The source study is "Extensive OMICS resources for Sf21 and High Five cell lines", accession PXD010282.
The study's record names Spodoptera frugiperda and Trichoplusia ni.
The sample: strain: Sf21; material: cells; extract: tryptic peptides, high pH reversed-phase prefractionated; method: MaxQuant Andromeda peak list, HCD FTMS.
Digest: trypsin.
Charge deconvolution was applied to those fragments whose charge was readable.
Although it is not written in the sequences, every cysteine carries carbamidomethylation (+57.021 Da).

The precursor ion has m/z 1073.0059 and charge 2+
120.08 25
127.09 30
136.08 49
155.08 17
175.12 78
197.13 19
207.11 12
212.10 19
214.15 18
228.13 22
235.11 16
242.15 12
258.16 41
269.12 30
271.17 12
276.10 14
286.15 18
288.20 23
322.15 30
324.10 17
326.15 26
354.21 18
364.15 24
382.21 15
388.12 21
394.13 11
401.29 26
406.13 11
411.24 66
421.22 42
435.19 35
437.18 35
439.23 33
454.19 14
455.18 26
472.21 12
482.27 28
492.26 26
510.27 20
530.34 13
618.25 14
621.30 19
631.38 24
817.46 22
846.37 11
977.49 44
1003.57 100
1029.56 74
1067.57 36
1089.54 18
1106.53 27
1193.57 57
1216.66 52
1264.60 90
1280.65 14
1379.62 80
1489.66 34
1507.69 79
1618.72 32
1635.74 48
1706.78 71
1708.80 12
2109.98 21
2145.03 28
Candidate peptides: {"GPGGGLAQQDASECWTEIIR": 0.99}
Bonds covered: 17 of 19; Species: Spodoptera frugiperda; Order not fixed by the main ion series: G1-P2, T16-E17
What each peak is: 1264.60 is y10; 1379.62 is y11; 1507.69 is y12; 175.12 is y1; 1706.78 is y14; 411.24 is a6; 1193.57 is y9; 1635.74 is y13; 977.49 is y7; 421.22 is b6-H2O; 1489.66 is y12-H2O; 439.23 is b6; 1618.72 is y13-NH3; 127.09 is a2; 269.12 is b4; 482.27 is a7; 1106.53 is y8; 401.29 is y3; 492.26 is b7-H2O; 326.15 is b5; 631.38 is y5; 288.20 is y2; 817.46 is y6; 228.13 is int GGL; 510.27 is b7; 212.10 is b3; 621.30 is b8-NH3; 155.08 is b2; 382.21 is int PGGGL; 242.15 is int GLA; 271.17 is y2-NH3